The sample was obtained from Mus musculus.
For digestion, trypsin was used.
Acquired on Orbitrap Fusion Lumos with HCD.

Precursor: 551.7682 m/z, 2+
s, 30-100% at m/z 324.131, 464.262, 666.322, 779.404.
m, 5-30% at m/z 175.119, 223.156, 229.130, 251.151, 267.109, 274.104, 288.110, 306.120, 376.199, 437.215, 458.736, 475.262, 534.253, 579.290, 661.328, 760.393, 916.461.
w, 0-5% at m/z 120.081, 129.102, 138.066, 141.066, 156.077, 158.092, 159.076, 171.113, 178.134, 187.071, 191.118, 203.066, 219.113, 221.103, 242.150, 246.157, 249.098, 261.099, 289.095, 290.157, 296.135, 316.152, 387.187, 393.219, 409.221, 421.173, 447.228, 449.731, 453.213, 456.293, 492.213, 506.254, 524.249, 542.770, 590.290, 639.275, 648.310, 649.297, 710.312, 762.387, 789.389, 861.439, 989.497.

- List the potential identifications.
  GEHLSDAFAR (99%)

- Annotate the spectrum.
  666.32 y6+; 779.40 y7+; 324.13 b3+; 464.26 y4+; 306.12 b3-H2O+; 458.74 y8++; 175.12 y1+; 223.16 internal HL-CO; 251.15 internal HL; 579.29 y5+; 916.46 y8+; 229.13 y2-NH3+; 274.10 internal SDA; 267.11 internal EH; 376.20 y3-NH3+; 437.22 b4+; 120.08 F immonium; 249.10 internal EH-H2O; 159.08 a2+; 449.73 y8-H2O++; 409.22 a4+; 158.09 y1-NH3+; 648.31 y6-H2O+; 246.16 y2+; 524.25 b5+; 421.17 internal SDAF; 296.14 a3+; 710.31 b7+; 219.11 internal AF; 387.19 internal LSDA; 762.39 y7-NH3+; 316.15 internal LSD; 187.07 b2+; 639.28 b6+; 453.21 internal HLSD; 649.30 y6-NH3+; 203.07 internal SD; 191.12 internal AF-CO

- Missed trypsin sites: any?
  Missed cleavages: none.

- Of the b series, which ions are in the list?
  b2, b3, b4, b5, b6 and b7.